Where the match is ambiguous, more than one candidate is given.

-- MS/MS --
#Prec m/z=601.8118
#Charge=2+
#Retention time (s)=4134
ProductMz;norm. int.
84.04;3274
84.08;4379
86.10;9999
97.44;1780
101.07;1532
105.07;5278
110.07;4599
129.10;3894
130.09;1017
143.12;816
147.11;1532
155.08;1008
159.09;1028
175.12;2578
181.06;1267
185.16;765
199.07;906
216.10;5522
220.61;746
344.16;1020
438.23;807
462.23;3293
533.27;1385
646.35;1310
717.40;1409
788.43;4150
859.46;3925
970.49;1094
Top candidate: SQQAAALAWEK
Confidence: 99%
Runners-up: none found
Chemical formula: C53H83N15O17
Error: -0.1 ppm
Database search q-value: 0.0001
Precursor neutral mass: 1201.609 Da
Order not fixed by the main ion series: S1-Q2, W9-E10
Assignments:
84.04 imm E-H2O
84.08 imm K-NH3
86.10 imm L/I
101.07 imm Q
129.10 y1-H2O
130.09 y1-NH3
147.11 y1
159.09 imm W
199.07 b2-NH3
216.10 b2
344.16 b3
462.23 y3
533.27 y4
646.35 y5
717.40 y6
788.43 y7
859.46 y8
970.49 y9-NH3

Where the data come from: enzyme=trypsin. These spectra were measured on Q Exactive Plus.